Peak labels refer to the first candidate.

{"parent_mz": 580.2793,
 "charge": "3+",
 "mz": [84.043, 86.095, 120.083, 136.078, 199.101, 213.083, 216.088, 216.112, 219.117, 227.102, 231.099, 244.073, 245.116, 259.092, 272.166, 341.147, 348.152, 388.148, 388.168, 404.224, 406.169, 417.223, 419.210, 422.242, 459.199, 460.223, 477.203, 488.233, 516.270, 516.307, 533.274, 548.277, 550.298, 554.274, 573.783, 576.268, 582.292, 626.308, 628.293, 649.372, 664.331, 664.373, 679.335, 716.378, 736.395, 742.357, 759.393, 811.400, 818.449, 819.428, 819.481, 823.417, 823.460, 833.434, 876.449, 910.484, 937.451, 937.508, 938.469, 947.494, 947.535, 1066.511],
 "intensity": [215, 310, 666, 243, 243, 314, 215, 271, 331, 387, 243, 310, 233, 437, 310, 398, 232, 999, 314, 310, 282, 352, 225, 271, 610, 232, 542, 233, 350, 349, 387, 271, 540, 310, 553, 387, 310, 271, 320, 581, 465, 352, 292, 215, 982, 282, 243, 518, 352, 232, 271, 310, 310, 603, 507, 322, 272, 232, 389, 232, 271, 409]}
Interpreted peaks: y3+ +QFK 422.242, y4+ +Q 550.298, y5+ +V 649.372, y6+ +S 736.395, y7+ +S 823.417, y9+ +EN 1066.511, y10++ +P 582.292, b2+ +EE 259.092, b3+ +F 406.169, b4+ +A 477.203, b5+ +V 576.268, y4-NH3+ 533.274, y10-NH3++ 573.783, b3-H2O+ 388.148, a2+ 231.099, a5+ 548.277, PEN internal 341.147, imm(F) 120.083
Likeliest peptide: EEFAVPENSSVQQFK
Reliability: 0.99
Chemical formula: C77H115N19O27
Theoretical neutral mass: 1737.8210 Da
Intensity explained: 38%
Observed mass: 1737.816 Da
Residues whose order the peaks leave open: E7-N8, Q13-K15

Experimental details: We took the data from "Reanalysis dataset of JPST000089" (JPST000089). The analysed material came from Homo sapiens. Fibroblast protein digest analysed without prefractionation on a 2 m monolithic silica C18 capillary column, TripleTOF 5600; searched with ProteinPilot, X!Tandem and Comet against UniProt/Swiss-Prot human, 1% FDR by target-decoy. The proteins had been digested by trypsin. The mass spectrometer used for acquisition was TripleTOF 5600.